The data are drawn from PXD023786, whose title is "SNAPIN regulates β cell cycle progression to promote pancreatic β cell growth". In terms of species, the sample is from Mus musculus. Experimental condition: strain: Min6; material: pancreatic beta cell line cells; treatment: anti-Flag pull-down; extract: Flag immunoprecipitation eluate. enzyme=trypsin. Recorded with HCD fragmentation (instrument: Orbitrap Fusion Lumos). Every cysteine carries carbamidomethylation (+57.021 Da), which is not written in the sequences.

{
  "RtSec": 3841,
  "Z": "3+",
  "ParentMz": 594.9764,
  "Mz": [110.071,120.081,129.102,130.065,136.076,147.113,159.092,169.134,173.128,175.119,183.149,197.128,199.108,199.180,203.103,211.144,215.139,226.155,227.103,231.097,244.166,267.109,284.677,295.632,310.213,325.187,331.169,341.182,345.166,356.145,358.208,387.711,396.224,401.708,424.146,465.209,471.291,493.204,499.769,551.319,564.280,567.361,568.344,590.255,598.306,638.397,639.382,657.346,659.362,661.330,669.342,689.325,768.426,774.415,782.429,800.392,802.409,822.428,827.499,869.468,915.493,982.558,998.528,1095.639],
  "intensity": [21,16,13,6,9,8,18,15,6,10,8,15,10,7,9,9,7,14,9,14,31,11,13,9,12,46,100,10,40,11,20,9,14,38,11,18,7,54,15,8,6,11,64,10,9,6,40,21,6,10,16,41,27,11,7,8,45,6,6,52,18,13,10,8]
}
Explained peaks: 110.071: imm. H | 159.092: imm. W | 175.119: y1 | 598.306: y5 | 657.346: b5 | 669.342: y6 | 782.429: y7
Top hit: RWVSQWASLAANHTR (fairly high)
PTMs: none | Formula: C79H119N27O21 | Calculated monoisotopic mass: 1781.9074 Da | Explained intensity: 9% | Cleavages seen: 5 of 14 | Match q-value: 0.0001 | From protein: Centrosomal protein of 170 kDa (Cep170, Q6A065) | Species: Mus musculus | Measured neutral mass: 1781.907 Da | Order not shown by the fragments: R1-Q5, W6-S8, A11-T14